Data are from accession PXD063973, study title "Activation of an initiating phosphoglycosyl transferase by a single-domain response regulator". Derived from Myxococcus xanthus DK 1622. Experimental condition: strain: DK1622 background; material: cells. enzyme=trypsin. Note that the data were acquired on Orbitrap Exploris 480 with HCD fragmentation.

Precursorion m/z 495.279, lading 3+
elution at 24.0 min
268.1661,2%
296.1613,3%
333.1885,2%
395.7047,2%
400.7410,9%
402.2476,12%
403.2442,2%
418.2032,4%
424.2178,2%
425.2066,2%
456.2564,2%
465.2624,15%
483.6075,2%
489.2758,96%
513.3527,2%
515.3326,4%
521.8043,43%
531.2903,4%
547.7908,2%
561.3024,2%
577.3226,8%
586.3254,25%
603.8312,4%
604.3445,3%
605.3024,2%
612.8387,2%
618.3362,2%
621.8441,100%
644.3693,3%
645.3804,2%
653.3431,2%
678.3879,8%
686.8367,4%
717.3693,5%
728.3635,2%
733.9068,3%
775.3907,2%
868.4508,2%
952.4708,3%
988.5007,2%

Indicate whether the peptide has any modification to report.
The answer is no.

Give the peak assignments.
296.16 → b3-NH3+
400.74 → y7++
402.25 → y4+
424.22 → b4-H2O+
425.21 → b4-NH3+
456.26 → y8-H2O++
465.26 → y8++
489.28 → precursor-H2O+++
515.33 → y5+
521.80 → y9++
561.30 → b10-H2O++
577.32 → y10-H2O++
586.33 → y10++
612.84 → y11-H2O++
621.84 → y11++
644.37 → y6+
678.39 → y12++
952.47 → b8-NH3+

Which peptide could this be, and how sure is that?
QIAELERELGVAR (confidence 99%)